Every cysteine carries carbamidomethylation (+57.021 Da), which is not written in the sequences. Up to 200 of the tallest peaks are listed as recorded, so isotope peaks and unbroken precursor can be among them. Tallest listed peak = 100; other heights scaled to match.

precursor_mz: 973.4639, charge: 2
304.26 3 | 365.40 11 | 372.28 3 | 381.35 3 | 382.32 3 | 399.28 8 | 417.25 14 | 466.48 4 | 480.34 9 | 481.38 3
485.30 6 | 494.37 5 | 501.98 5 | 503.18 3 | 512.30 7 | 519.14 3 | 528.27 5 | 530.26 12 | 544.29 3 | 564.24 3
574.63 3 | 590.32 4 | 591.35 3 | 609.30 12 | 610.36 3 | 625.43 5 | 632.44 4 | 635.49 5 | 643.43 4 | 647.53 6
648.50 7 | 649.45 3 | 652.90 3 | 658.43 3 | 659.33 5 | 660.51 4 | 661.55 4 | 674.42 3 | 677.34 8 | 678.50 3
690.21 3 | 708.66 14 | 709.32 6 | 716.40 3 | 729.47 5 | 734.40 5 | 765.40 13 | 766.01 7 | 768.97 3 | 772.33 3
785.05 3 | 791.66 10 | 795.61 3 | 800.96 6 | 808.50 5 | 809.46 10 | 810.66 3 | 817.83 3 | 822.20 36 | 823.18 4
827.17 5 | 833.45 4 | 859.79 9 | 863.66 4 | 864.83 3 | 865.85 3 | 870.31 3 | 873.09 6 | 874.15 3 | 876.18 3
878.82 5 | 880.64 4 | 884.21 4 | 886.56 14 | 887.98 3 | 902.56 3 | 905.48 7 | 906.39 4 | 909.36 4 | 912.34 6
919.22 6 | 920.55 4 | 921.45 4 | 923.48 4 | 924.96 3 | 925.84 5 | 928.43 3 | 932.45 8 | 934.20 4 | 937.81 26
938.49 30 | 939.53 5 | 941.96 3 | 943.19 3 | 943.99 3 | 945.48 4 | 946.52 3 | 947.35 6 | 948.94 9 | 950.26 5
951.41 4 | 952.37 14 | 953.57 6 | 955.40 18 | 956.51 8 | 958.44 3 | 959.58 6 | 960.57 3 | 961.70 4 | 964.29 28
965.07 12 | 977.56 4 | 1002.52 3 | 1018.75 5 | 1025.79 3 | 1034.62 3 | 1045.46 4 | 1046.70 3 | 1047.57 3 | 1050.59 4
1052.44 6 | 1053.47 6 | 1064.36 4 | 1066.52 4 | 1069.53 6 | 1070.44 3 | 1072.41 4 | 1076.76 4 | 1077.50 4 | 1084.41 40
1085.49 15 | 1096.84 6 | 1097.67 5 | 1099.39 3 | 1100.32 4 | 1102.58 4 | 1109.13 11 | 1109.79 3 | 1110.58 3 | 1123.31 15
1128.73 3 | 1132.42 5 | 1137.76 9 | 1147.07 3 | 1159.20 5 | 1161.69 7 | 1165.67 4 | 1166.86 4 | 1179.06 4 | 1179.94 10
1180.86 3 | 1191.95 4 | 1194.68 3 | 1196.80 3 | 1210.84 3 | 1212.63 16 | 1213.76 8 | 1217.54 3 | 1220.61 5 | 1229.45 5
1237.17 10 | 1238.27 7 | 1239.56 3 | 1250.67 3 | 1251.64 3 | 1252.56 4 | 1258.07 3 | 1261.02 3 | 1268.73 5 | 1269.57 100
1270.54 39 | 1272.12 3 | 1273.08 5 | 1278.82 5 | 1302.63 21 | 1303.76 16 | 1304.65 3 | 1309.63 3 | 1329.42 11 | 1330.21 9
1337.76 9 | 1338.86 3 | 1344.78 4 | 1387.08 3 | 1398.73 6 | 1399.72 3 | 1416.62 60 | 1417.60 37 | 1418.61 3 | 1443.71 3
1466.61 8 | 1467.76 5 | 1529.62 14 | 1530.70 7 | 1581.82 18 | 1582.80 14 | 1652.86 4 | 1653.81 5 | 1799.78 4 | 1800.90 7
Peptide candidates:
1. SSELLFGKDCTVEDAFK [99%]
Modified residues: only the fixed ones | Formula: C85H132N20O30S | Calculated monoisotopic mass: 1944.9139 Da | Precursor mass error: -0.3 ppm | Matched intensity: 45% | Protein match: EF-hand domain-containing protein (A0A8W8MDN1) | Organism: Magallana gigas | Observed mass: 1944.913 Da
Fragment annotation:
365.40: y3
480.34: y4
609.30: y5
809.46: y7
1084.41: y9
1212.63: y10
1269.57: y11
1416.62: y12
1529.62: y13
765.40: y13²⁺
822.20: y14²⁺
886.56: y15²⁺
417.25: b4
530.26: b5
677.34: b6
734.40: b7
977.56: b9
1137.76: b10
1337.76: b12
1466.61: b13
1581.82: b14
1652.86: b15
1799.78: b16
952.37: y8-NH3
399.28: b4-H2O
512.30: b5-H2O
659.33: b6-H2O
716.40: b7-H2O
1220.61: b11-H2O
964.29: precursor-H2O²⁺
481.38: y4 iso1
610.36: y5 iso1
678.50: b6 iso1
810.66: y7 iso1
953.57: y8-NH3 iso1
1085.49: y9 iso1
1213.76: y10 iso1
1270.54: y11 iso1
1338.86: b12 iso1
1417.60: y12 iso1
1467.76: b13 iso1
1530.70: y13 iso1
1582.80: b14 iso1
1653.81: b15 iso1

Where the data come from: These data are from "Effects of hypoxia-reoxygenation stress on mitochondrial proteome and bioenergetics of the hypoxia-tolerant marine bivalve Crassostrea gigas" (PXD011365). The sample material stems from Magallana gigas. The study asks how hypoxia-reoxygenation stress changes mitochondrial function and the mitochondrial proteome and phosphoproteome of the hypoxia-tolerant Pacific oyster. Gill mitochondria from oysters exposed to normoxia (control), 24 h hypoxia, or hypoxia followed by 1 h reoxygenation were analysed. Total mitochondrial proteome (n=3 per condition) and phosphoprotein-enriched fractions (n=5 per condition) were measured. Proteins were cut into peptides with trypsin. Expect fragment mass errors of up to 0.5 m/z.